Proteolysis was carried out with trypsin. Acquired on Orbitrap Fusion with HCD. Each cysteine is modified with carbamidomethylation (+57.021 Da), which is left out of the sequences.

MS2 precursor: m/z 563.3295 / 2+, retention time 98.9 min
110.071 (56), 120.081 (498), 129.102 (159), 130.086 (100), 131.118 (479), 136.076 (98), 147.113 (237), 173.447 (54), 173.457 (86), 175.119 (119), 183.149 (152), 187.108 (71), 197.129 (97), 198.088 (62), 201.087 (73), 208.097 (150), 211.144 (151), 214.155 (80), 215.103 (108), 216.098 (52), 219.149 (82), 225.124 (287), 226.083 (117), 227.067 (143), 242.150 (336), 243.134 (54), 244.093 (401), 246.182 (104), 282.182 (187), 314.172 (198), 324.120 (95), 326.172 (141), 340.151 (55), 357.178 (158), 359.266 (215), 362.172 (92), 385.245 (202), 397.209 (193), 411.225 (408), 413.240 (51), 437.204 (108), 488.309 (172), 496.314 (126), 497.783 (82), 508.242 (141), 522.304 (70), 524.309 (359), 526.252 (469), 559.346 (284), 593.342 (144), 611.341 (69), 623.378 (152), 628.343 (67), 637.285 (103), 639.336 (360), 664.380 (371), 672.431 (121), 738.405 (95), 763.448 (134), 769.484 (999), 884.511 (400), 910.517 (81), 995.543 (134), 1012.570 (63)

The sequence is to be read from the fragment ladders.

Converting the precursor at m/z 563.3295 (2+) to neutral mass gives 1124.644 Da.

The y series is read from the C-terminus and starts from water plus a proton (19.018):
y1 147.113: +128.095 = K
y2 246.182: +99.069 = V
y3 359.266: +113.084 = L/I
y4 488.309: +129.043 = E
y5 559.346: +71.037 = A
y6 672.431: +113.085 = L/I
y7 769.484: +97.053 = P
y8 884.511: +115.027 = D
y9 1012.570: +128.059 = Q
Last y -> MH+ (whole peptide): 113.08 = L/I

b ladder, read from the N-terminal end, beginning with a proton (1.007):
b2 242.150: +241.143 = possibly L/I + Q
b3 357.178: +115.028 = D

The spectrum is assigned to IQDPLAELVK, calculated mass 1124.644 Da. Telling L from I takes more than these masses.

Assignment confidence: almost certain
Ion assignments: 147.113 y_1 +K; 246.182 y_2 +V; 359.266 y_3 +L; 488.309 y_4 +E; 559.346 y_5 +A; 672.431 y_6 +L; 769.484 y_7 +P; 385.245 y_7(2+); 884.511 y_8 +D; 1012.570 y_9 +Q; 242.150 b_2 +IQ; 357.178 b_3 +D; 129.102 y_1-18; 130.086 y_1-17; 995.543 y_9-17; 497.783 y_9-18(2+); 225.124 b_2-17; 340.151 b_3-17; 437.204 b_4-17; 214.155 a_2; 282.182 internal-PLA; 314.172 internal-LAE; 326.172 internal-DPL; 397.209 internal-DPLA; 411.225 internal-PLAE; 413.240 internal-AELV; 524.309 internal-PLAEL; 623.378 internal-PLAELV